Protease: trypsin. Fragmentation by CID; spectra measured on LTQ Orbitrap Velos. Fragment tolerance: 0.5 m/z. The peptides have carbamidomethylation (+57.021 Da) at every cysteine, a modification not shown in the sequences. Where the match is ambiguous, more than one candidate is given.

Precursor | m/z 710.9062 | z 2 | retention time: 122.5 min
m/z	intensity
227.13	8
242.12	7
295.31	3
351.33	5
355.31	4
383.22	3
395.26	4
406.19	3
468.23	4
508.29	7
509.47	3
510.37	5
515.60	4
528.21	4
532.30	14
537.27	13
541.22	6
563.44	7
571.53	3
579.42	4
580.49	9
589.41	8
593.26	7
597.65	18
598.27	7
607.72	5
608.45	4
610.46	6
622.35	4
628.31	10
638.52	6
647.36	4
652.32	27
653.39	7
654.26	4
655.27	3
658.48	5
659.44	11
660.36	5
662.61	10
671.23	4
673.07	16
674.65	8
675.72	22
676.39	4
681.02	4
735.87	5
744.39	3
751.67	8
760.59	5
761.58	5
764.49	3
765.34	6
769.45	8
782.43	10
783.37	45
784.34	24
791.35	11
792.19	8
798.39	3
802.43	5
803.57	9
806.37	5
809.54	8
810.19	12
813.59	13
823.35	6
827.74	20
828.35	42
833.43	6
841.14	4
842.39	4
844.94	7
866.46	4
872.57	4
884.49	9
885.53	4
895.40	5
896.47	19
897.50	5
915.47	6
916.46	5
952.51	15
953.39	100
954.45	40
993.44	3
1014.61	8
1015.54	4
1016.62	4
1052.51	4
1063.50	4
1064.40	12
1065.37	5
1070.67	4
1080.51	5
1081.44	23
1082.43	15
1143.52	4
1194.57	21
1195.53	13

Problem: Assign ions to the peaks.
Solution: 537.27 (y5), 652.32 (y6 +D), 783.37 (y7 +M), 896.47 (y8 +L), 953.39 (y9 +G), 1081.44 (y10 +Q), 1194.57 (y11 +L), 227.13 (b2 +LL), 468.23 (b4 +LQ), 638.52 (b6 +GL), 769.45 (b7 +M), 884.49 (b8 +D), 1070.67 (b10 +SV), 765.34 (y7-H2O), 1063.50 (y10-H2O), 1064.40 (y10-NH3), 532.30 (y10-H2O^2), 508.29 (b5-NH3), 866.46 (b8-H2O), 1052.51 (b10-H2O), 653.39 (y6 M+1), 784.34 (y7 M+1), 885.53 (b8 M+1), 897.50 (y8 M+1), 954.45 (y9 M+1), 1065.37 (y10-NH3 M+1), 1082.43 (y10 M+1), 1195.53 (y11 M+1)

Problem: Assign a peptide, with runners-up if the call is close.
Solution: LLLQGLMDSVEAK[+4.0251]
Match confidence: secure

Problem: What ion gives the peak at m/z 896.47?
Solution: The signal at m/z 896.47 corresponds to y8, namely the last 8 residues (LMDSVEAK), charge 1+.

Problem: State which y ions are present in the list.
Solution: y5, y6, y7, y8, y9, y10 and y11.

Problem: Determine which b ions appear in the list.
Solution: b2, b4, b6, b7, b8 and b10.